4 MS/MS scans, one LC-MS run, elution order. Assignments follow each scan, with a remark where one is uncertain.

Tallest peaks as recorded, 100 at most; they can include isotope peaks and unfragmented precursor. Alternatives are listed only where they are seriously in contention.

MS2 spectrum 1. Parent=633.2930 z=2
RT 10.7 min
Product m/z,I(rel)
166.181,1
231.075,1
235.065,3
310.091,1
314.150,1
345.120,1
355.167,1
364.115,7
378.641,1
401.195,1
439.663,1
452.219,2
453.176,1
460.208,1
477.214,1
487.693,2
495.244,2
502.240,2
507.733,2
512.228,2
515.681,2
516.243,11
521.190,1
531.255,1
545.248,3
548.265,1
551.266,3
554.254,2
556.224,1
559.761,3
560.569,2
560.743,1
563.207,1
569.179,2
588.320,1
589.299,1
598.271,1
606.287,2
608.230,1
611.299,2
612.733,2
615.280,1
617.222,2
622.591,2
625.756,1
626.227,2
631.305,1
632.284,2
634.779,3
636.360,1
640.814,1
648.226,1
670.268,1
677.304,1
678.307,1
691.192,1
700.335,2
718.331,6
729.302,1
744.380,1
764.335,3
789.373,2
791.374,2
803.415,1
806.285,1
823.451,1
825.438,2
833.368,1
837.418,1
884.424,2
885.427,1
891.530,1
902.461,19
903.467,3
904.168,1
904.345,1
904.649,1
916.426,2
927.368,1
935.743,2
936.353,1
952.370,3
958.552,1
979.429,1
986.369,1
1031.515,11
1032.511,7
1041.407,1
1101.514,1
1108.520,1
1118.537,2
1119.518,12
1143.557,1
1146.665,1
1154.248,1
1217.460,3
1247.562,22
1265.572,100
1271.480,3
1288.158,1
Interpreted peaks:
902.461	b9
1031.515	b10
1032.511	b10+i
718.331	b7
764.335	y7
551.266	b11-NH3^2
903.467	b9+i
559.761	b11^2
545.248	y10-H2O^2
789.373	b8
554.254	y10^2
1118.537	b11
507.733	b10-NH3^2
700.335	b7-H2O
589.299	b6
677.304	y6
1101.514	b11-NH3
979.429	y9
477.214	y4
678.307	y6+i
548.265	y5
Candidates: {"SAKNTSEAIESE": "very strong"}

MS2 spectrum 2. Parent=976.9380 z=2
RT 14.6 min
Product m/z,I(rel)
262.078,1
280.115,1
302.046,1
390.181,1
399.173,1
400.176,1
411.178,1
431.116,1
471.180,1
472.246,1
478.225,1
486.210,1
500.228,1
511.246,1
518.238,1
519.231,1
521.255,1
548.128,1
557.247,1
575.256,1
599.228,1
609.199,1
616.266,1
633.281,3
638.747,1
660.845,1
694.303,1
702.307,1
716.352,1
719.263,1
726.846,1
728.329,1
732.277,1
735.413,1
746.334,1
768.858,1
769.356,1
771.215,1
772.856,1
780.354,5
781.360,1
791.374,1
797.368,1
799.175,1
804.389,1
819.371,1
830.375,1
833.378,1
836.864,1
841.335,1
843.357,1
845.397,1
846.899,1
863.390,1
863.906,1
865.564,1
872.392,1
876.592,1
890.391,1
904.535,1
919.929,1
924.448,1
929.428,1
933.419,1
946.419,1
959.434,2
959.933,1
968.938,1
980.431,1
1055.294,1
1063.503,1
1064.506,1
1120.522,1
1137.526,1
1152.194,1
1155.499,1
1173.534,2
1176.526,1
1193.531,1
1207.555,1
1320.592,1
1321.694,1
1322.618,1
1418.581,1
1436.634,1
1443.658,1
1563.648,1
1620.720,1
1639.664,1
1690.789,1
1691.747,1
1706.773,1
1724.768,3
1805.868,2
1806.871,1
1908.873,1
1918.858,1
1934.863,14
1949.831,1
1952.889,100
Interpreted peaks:
1952.889	prec
780.354	y6
1724.768	y17
633.281	y5
1173.534	b13
819.371	y16^2
746.334	b8
500.228	b5-H2O
781.360	y6+i
1120.522	y10
1207.555	y11
1620.720	y16-NH3
1320.592	b14
1063.503	y9
1064.506	y9+i
Candidates: {"DLSTTGGNSGSPVFNEKNE": "strong"}

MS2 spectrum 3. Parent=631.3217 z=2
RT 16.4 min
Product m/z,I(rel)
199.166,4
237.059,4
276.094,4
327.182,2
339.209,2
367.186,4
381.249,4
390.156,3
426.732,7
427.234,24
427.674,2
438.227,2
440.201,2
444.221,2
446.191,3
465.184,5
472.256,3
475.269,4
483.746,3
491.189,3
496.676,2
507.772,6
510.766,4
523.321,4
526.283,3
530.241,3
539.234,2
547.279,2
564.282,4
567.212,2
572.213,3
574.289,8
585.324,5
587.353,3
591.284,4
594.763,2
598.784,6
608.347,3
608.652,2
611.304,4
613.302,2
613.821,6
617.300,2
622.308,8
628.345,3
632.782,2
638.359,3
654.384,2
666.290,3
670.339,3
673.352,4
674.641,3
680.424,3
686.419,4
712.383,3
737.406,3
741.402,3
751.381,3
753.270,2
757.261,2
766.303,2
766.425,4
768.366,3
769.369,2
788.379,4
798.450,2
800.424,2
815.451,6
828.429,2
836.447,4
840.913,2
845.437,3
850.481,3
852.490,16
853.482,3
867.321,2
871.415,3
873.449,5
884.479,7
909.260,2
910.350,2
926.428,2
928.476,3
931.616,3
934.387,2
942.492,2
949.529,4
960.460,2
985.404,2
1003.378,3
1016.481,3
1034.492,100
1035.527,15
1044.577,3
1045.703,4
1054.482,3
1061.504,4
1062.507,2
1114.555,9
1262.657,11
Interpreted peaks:
1114.555	b11
574.289	y5
622.308	prec-H2O^2
1061.504	y10
788.379	y7
673.352	y6
670.339	b7-H2O
1062.507	y10+i
960.460	y9
Candidates: {"SLTTADVQGLQE": "moderate"}

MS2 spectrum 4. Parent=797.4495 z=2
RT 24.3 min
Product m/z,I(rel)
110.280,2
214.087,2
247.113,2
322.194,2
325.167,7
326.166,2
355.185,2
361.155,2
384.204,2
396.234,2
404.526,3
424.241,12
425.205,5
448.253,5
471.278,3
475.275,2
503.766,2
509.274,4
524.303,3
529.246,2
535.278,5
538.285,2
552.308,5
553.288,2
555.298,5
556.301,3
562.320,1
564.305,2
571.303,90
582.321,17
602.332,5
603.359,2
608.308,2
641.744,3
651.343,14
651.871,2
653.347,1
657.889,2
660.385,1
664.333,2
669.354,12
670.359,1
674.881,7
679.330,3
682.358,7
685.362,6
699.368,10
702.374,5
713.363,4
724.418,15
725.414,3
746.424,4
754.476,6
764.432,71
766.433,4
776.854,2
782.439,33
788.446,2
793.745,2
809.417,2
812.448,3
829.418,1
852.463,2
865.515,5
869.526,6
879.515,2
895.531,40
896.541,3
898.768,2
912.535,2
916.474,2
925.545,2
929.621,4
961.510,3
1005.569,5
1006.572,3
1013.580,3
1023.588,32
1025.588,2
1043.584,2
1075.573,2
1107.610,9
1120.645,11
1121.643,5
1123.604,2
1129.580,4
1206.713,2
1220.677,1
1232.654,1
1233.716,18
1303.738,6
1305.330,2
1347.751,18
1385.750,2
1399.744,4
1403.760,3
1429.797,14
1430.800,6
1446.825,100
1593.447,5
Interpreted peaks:
1446.825	b13
571.303	y5
764.432	b7-H2O
895.531	b8
782.439	b7
1023.588	b9
1233.716	b11
1347.751	b12
582.321	b5
1429.797	b13-NH3
651.343	b6-H2O
669.354	b6
1120.645	b10
699.368	y6
1430.800	b13-NH3+i
1121.643	b10+i
1005.569	b9-H2O
896.541	b8+i
1006.572	b9-H2O+i
812.448	y7
1123.604	y10-NH3
788.446	prec-H2O^2
553.288	y5-H2O
925.545	y8
564.305	b5-H2O
670.359	b6+i
Candidates: {"[Delta:H(2)C(2)]-VTINQSLLQPLNVE": "strong"}

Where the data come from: The material is from Caenorhabditis elegans. The study tests whether the C. elegans METTL13 ortholog METL-13 methylates elongation factor EEF-1A at the N-terminal G2 and at K55, as the human enzyme does. EEF-1A was enriched from wild-type and metl-13(tm6870) mutant worm extracts, and its methylation was measured by LC-MS/MS. Digestion: Glu-C.